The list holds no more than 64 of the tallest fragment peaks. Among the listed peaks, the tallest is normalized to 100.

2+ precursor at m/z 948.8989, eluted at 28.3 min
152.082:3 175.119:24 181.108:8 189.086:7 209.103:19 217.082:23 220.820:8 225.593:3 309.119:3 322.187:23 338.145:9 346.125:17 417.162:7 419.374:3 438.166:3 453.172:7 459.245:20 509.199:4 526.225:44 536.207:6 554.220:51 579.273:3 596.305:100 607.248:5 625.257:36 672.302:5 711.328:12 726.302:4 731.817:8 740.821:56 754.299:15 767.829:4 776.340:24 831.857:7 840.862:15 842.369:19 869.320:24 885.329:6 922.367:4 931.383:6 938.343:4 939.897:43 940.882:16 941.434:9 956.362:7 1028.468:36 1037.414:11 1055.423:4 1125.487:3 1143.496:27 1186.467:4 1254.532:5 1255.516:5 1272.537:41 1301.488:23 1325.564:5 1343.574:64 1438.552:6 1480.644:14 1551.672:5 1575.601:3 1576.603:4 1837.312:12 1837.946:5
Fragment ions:
- y1 +R, 175.119
- y2 +F, 322.187
- y3 +H, 459.245
- y4 +H, 596.305
- y5 +D, 711.328
- y6 +M, 842.369
- y7 +V, 941.434
- y8 +S, 1028.468
- y9 +D, 1143.496
- y10 +E, 1272.537
- y11 +A, 1343.574
- y12 +H, 1480.644
- y12^2, 740.821
- y13 +A, 1551.672
- y13^2, 776.340
- y14^2 +E, 840.862
- b2 +SE, 217.082
- b3 +E, 346.125
- b4 +A, 417.162
- b5 +H, 554.220
- b6 +A, 625.257
- b7 +E, 754.299
- b8 +D, 869.320
- b9 +S, 956.362
- b10 +V, 1055.423
- b11 +M, 1186.467
- b12 +D, 1301.488
- b13 +H, 1438.552
- b14 +H, 1575.601
- y4-17, 579.273
- y9-18, 1125.487
- y10-18, 1254.532
- y10-17, 1255.516
- y11-18, 1325.564
- y12-18^2, 731.817
- y13-17^2, 767.829
- y14-18^2, 831.857
- b5-18, 536.207
- b6-18, 607.248
- b9-18, 938.343
- b10-18, 1037.414
- a2, 189.086
- a5, 526.225
- a7, 726.302
- precursor-18^2, 939.897
- int(AH-28), 181.108
- int(AH), 209.103
- int(EAH), 338.145
- int(HAED), 453.172
- b14 13C, 1576.603
Suggested sequence: SEEAHAEDSVMDHHFR, probability 99%
Formula: C78H113N25O29S; Monoisotopic mass: 1895.7857 Da; Share of listed intensity explained: 92%; Bonds covered: 14 of 15; Protein: SERPINE1 mRNA-binding protein 1 (SERBP1, Q8NC51); Protein positions: 330-345; Neutral mass: 1895.783 Da

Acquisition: Species: Homo sapiens. Experimental condition: strain: HEK293; material: cell lysate; extract: GFP-Trap affinity pull-down. Proteolytic enzyme: trypsin. The instrument in this experiment was Q Exactive HF-X; ions were fragmented by HCD.